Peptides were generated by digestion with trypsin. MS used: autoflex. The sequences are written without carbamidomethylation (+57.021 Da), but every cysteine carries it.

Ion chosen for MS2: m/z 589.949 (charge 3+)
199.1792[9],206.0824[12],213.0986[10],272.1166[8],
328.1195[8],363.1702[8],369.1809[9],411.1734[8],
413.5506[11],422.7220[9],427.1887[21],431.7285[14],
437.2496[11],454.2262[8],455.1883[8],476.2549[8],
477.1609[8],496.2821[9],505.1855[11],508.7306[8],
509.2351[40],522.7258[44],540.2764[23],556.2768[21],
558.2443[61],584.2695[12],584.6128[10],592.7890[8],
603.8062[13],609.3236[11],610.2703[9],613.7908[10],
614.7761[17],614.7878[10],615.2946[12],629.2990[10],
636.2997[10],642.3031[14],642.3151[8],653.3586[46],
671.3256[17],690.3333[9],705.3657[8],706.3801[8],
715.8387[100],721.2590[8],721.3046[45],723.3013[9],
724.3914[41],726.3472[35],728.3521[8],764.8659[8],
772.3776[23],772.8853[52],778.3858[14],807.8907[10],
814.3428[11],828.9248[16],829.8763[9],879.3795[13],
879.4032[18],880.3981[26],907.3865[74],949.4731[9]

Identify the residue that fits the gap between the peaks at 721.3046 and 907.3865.
Observed 186.0819, residue mass 186.0793, matched to tryptophan (W).

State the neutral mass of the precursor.
Neutral mass = 3 × (m/z − 1.00728) = 1766.825 Da.

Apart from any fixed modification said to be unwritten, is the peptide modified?
No, none.

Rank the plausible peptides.
RCEAFGWHAIIVDGH
Conf.: 0.99

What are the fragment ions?
213.0986 → y2
328.1195 → y3
427.1887 → y4
522.7258 → b8²⁺
540.2764 → y5
558.2443 → b9²⁺
584.2695 → parent-NH3³⁺
614.7878 → b10²⁺
615.2946 → b10²⁺+i
653.3586 → y6
671.3256 → b11²⁺
706.3801 → y7-H2O
721.3046 → b6
724.3914 → y7
726.3472 → y13²⁺
778.3858 → b13²⁺
907.3865 → b7